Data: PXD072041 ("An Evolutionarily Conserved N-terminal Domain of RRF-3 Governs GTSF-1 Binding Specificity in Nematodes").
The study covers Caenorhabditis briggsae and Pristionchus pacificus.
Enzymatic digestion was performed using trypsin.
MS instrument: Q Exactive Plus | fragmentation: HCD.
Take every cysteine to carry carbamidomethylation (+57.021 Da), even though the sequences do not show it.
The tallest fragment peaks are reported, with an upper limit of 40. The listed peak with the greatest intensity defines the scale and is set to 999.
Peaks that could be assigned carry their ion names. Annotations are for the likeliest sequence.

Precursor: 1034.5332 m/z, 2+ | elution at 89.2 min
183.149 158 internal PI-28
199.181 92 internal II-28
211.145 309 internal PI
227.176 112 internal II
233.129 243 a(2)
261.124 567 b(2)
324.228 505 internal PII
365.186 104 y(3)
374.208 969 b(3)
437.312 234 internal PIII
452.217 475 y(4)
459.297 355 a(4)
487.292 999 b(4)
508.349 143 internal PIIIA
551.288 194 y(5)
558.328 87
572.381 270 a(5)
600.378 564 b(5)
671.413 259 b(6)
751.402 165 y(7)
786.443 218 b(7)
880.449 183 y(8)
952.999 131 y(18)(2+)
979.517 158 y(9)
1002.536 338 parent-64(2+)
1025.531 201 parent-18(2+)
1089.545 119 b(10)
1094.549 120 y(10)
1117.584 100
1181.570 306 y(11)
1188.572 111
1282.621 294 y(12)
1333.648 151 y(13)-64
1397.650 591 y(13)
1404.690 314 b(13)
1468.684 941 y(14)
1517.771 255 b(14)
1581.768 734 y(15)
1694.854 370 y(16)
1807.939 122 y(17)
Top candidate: YPIIIADTSDVESLVSM[Oxidation]AK
Chance of being right: 0.99
PTMs: oxidation on M17
Molecular formula: C91H150N20O32S
Calculated mass: 2067.0446 Da
Precursor error: +3.5 ppm
Protein match: Sacchrp_dh_NADP domain-containing protein (WBGene00205775, A0A2A6CRN5)
Residues: 80-98
Order not shown by the fragments: M17-K19